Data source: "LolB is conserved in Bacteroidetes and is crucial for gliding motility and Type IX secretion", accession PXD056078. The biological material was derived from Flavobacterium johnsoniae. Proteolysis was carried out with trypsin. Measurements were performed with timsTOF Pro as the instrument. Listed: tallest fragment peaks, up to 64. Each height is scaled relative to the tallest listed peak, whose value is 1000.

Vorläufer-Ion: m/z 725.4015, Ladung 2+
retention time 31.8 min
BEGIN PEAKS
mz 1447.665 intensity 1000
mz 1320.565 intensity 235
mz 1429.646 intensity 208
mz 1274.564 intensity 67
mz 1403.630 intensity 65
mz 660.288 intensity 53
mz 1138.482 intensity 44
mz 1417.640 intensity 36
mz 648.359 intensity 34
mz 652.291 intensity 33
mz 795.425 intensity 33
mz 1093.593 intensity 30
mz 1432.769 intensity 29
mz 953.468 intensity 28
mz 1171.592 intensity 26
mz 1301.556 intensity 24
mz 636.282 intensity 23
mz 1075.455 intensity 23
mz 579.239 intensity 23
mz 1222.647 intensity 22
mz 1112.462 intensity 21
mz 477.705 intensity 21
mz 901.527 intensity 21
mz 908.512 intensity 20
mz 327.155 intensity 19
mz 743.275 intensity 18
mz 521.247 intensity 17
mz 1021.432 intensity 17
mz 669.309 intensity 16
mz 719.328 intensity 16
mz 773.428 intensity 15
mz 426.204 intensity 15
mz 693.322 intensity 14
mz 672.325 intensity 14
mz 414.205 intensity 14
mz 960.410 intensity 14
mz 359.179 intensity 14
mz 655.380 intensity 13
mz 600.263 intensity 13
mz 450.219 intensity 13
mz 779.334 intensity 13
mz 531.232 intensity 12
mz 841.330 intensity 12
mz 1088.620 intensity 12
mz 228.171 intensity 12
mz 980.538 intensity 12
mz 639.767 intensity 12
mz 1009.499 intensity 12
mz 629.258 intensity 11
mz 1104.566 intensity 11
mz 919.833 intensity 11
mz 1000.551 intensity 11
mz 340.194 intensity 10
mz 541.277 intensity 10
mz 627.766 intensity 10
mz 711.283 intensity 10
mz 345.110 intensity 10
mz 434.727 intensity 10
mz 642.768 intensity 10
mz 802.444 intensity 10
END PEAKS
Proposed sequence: KVENALFVVSTDK
P(correct): 0.90
Close rivals: none
Modifications: none; Chemical formula: C65H108N16O21; Calculated mass: 1448.7875 Da; Cleavages seen: 7 of 12; Taxon: Flavobacterium johnsoniae; Neutral mass: 1448.788 Da; Stretches of unproven order: K1-V2, N4-A5, S10-K13
Peak labels:
BEGIN PEAKS
mz 1447.665 intensity 1000 (?)
mz 1320.565 intensity 235 (?)
mz 1429.646 intensity 208 (?)
mz 1274.564 intensity 67 (?)
mz 1403.630 intensity 65 (?)
mz 660.288 intensity 53 (?)
mz 1138.482 intensity 44 (?)
mz 1417.640 intensity 36 (?)
mz 648.359 intensity 34 (y6+)
mz 652.291 intensity 33 (?)
mz 795.425 intensity 33 (y7+)
mz 1093.593 intensity 30 (y10+)
mz 1432.769 intensity 29 (?)
mz 953.468 intensity 28 (?)
mz 1171.592 intensity 26 (?)
mz 1301.556 intensity 24 (?)
mz 636.282 intensity 23 (?)
mz 1075.455 intensity 23 (?)
mz 579.239 intensity 23 (?)
mz 1222.647 intensity 22 (y11+)
mz 1112.462 intensity 21 (?)
mz 477.705 intensity 21 (?)
mz 901.527 intensity 21 (b8+)
mz 908.512 intensity 20 (y8+)
mz 327.155 intensity 19 (?)
mz 743.275 intensity 18 (?)
mz 521.247 intensity 17 (?)
mz 1021.432 intensity 17 (?)
mz 669.309 intensity 16 (?)
mz 719.328 intensity 16 (?)
mz 773.428 intensity 15 (?)
mz 426.204 intensity 15 (?)
mz 693.322 intensity 14 (?)
mz 672.325 intensity 14 (?)
mz 414.205 intensity 14 (?)
mz 960.410 intensity 14 (?)
mz 359.179 intensity 14 (?)
mz 655.380 intensity 13 (b6+)
mz 600.263 intensity 13 (?)
mz 450.219 intensity 13 (y4+)
mz 779.334 intensity 13 (?)
mz 531.232 intensity 12 (?)
mz 841.330 intensity 12 (?)
mz 1088.620 intensity 12 (?)
mz 228.171 intensity 12 (b2+)
mz 980.538 intensity 12 (?)
mz 639.767 intensity 12 (?)
mz 1009.499 intensity 12 (?)
mz 629.258 intensity 11 (?)
mz 1104.566 intensity 11 (?)
mz 919.833 intensity 11 (?)
mz 1000.551 intensity 11 (?)
mz 340.194 intensity 10 (?)
mz 541.277 intensity 10 (?)
mz 627.766 intensity 10 (?)
mz 711.283 intensity 10 (?)
mz 345.110 intensity 10 (?)
mz 434.727 intensity 10 (?)
mz 642.768 intensity 10 (?)
mz 802.444 intensity 10 (b7+)
END PEAKS